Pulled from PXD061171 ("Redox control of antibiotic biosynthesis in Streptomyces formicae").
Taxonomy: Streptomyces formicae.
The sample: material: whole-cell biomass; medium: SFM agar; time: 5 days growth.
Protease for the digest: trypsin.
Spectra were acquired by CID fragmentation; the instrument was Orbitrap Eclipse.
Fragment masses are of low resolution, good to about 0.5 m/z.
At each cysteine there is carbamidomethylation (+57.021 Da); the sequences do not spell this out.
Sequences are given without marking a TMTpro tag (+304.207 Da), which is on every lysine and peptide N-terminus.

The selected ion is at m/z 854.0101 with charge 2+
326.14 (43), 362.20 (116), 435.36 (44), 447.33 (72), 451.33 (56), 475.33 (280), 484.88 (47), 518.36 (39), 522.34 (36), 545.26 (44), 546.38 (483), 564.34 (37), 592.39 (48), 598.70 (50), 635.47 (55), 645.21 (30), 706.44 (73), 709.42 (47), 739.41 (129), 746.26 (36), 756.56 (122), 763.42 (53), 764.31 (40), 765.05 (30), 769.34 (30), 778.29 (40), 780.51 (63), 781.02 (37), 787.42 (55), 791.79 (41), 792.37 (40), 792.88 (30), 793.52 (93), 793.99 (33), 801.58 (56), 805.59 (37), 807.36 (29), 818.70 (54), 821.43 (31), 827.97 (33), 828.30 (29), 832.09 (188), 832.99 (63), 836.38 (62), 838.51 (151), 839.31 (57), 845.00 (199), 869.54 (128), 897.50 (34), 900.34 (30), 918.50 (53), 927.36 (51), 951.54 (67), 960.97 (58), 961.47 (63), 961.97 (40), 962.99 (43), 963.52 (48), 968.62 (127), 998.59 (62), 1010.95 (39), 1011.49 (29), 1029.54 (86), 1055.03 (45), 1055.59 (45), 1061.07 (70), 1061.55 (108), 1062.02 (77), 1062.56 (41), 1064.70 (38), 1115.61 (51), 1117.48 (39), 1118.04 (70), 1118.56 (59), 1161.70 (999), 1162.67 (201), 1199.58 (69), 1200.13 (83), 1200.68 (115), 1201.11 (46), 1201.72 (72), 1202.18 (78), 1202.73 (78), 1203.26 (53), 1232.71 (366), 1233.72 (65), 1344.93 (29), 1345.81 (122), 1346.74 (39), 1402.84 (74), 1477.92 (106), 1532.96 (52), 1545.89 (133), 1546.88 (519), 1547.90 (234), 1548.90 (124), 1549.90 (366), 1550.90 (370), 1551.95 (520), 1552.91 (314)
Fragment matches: y6 592.39; y7 739.41; y8 838.51; y9 951.54; y10 1064.70; y11 1161.70; y12 1232.71; y13 1345.81; b1 362.20; b2 475.33; b3 546.38; b5 756.56; b6 869.54; b7 968.62; b11 1344.93; b13 1532.96; y8-NH3 821.43; a2 447.33; a3 518.36; precursor-H2O++ 845.00; y11 isotope 1162.67; y12 isotope 1233.72; y13 isotope 1346.74
Top hit: GLAPLIVFTGATSR
How sure: 99%
Formula: C72[13C]7H132N18[15N]2O21
Monoisotopic mass: 1706.0051 Da
Precursor mass error: +0.3 ppm
Matched intensity: 38%
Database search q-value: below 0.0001
Precursor neutral mass: 1706.006 Da